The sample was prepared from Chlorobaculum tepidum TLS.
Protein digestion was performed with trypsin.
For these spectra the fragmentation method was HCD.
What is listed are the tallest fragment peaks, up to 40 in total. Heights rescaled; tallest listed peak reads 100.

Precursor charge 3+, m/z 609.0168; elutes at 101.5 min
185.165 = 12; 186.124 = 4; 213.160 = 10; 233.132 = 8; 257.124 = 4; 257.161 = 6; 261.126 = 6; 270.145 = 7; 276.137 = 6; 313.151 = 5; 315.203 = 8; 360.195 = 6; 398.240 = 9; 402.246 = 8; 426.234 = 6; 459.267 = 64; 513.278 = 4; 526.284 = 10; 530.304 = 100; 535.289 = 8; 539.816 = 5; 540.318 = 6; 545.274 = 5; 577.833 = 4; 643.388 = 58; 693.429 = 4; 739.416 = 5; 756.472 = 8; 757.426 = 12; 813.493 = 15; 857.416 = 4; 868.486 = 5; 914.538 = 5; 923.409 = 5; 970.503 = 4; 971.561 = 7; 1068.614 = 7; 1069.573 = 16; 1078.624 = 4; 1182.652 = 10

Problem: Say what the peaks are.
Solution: a2 at 185.165, b2 at 213.160, int LM[Oxidation]-CO at 233.132, int AGGA at 257.124, y2-NH3 at 257.161, int LM[Oxidation] at 261.126, int PAT at 270.145, int M[Oxidation]K at 276.137, int PGTG at 313.151, b3 at 360.195, int KPAT at 398.240, y4 at 402.246, int PGTGL at 426.234, y5 at 459.267, y6-NH3 at 513.278, b11-H2O++ at 526.284, y6 at 530.304, b11++ at 535.289, y7 at 643.388, b7-CH4SO at 693.429, b7-H2O at 739.416, y8 at 756.472, b7 at 757.426, y9 at 813.493, y10 at 914.538, y11 at 971.561, y12 at 1068.614, b11 at 1069.573, b12 at 1182.652

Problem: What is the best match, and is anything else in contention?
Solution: VLM[Oxidation]KPATPGTGLIAGGAVR
Probability correct: 99%